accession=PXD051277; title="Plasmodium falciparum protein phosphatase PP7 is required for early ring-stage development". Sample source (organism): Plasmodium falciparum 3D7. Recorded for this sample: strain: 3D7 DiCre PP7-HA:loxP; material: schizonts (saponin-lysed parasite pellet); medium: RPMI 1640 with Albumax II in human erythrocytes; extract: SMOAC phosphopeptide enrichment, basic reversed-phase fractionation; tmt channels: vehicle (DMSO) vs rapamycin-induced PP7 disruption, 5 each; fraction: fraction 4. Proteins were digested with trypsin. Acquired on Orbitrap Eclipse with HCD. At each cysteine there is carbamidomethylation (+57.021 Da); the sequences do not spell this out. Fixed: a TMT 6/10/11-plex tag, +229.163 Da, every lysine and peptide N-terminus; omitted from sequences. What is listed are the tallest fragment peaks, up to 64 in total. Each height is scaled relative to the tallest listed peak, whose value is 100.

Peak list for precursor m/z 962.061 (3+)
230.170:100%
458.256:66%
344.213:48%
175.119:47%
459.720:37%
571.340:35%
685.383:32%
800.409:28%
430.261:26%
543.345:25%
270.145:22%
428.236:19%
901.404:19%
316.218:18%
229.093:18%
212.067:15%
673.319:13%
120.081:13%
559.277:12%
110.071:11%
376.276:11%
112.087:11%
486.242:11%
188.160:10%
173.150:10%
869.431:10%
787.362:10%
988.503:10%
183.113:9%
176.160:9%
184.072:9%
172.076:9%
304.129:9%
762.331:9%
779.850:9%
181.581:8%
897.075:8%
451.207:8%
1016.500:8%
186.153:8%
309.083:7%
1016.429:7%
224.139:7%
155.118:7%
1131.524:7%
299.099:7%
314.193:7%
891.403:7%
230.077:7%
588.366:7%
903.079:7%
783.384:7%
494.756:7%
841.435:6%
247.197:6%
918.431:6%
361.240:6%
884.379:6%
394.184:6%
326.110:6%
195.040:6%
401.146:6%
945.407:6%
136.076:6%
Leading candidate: NNLNDS[Phospho]FDS[Phospho]LNNNDNNNMNRR, probability 0.99
Modified residues: phosphorylation on S6 and phosphorylation on S9
Theoretical neutral mass: 2883.1596 Da
Intensity explained: 69%
Bonds covered: 7 of 20
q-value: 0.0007
Species: Plasmodium falciparum
Identified fragments: 175.12 [y1]; 918.43 [y7]; 459.72 [y7++]; 344.21 [b1]; 458.26 [b2]; 571.34 [b3]; 685.38 [b4]; 800.41 [b5]; 314.19 [y2-NH3]; 428.24 [y3-NH3]; 559.28 [y4-NH3]; 673.32 [y5-NH3]; 787.36 [y6-NH3]; 394.18 [y6-NH3++]; 901.40 [y7-NH3]; 451.21 [y7-NH3++]; 1016.43 [y8-NH3]; 783.38 [b5-NH3]; 869.43 [b6-H3PO4]; 1016.50 [b7-H3PO4]; 1131.52 [b8-H3PO4]; 316.22 [a1]; 430.26 [a2]; 543.35 [a3]; 229.09 [internal-NN]; 230.08 [internal-ND]; 112.09 [imm. R-NH3]; 120.08 [imm. F]; 230.17 [whole tag]